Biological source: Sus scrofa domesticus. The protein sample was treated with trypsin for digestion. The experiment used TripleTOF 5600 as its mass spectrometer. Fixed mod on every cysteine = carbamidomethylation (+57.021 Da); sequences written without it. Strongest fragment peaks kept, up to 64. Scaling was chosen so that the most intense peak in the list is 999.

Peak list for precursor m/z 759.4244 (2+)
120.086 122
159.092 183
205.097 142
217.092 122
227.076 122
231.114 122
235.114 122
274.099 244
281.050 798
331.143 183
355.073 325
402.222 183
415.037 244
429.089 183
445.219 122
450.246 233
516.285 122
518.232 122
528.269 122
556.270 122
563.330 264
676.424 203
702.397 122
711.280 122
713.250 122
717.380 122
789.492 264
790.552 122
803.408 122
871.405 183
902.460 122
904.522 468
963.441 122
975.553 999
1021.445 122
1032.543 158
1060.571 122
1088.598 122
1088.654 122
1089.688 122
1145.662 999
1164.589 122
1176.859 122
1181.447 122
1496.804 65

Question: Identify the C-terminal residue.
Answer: Arginine [R].

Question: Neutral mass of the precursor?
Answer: The value is 1516.834 Da, the product of (m/z − 1.00728) and 2.

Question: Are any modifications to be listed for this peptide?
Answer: No modifications to list.

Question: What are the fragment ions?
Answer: y4 450.246, y5 563.330, y6 676.424, y7 789.492, y8 904.522, y9 975.553, y10 1088.654, y11 1145.662, immonium W 159.092

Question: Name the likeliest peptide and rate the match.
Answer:
* VSWGIADIIIGFAR [0.99]

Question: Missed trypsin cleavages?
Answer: No.

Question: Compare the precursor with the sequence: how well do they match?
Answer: Against the calculated m/z of 759.4274, the error is -3.9 ppm.

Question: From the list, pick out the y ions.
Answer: y4, y5, y6, y7, y8, y9, y10 and y11.

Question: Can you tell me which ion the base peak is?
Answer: The identity of the m/z 975.553 peak is y9: the last 9 residues (ADIIIGFAR), charge 1+.